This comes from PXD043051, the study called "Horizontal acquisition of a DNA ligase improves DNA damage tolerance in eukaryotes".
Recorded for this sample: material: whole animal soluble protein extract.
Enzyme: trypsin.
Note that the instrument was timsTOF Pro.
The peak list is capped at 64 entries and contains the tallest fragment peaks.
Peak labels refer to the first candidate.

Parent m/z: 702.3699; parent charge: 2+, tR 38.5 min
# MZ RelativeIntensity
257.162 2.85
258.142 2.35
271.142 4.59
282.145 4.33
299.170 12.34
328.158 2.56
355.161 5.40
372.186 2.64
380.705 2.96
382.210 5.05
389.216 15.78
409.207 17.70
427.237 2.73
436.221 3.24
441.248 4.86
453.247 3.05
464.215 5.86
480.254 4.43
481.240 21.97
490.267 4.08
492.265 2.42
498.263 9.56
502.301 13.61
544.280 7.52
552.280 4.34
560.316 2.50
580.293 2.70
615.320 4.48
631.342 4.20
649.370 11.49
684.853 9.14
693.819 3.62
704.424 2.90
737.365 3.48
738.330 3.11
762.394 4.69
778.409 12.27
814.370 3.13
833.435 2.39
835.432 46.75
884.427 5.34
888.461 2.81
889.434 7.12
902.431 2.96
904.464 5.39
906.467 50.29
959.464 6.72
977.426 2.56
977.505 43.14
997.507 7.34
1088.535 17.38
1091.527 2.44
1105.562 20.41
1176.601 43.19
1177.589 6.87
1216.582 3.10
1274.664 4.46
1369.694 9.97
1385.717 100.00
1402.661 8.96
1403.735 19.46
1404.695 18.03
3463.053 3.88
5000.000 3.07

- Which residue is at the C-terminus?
  Lysine, i.e. K.

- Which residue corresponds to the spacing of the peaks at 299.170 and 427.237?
  The interval measures 128.067 and matches glutamine (Q), residue mass 128.059.

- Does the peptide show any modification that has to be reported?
  Modifications to report: none.

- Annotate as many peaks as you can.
  y2-H2O = 257.162 | y2-NH3 = 258.142 | int AQA = 271.142 | b3-NH3 = 282.145 | b3 = 299.170 | y3-NH3 = 372.186 | y6-H2O 2+ = 380.705 | y3 = 389.216 | y7-H2O 2+ = 409.207 | b4 = 427.237 | b5-H2O = 480.254 | b5-NH3 = 481.240 | b5 = 498.263 | y4 = 502.301 | y10-H2O 2+ = 544.280 | b6-NH3 = 552.280 | y11-NH3 2+ = 580.293 | y5 = 649.370 | b8-H2O = 737.365 | b8-NH3 = 738.330 | y6 = 778.409 | y7 = 835.432 | b9-H2O = 884.427 | y8-H2O = 888.461 | y8-NH3 = 889.434 | b9 = 902.431 | y8 = 906.467 | y9 = 977.505 | b10-H2O = 997.507 | y10-NH3 = 1088.535 | y10 = 1105.562 | y11 = 1176.601 | parent = 1403.735

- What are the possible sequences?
  QVAQAAGEFLNQK
Reliability: 99%

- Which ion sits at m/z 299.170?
  Ion: b3. m/z: 299.170. Corresponds to the first 3 residues (QVA), charge 1+.

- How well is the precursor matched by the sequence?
  Calculation gives m/z 702.3675, hence an error of +3.4 ppm.

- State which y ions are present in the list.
  y3, y4, y5, y6, y7, y8, y9, y10 and y11.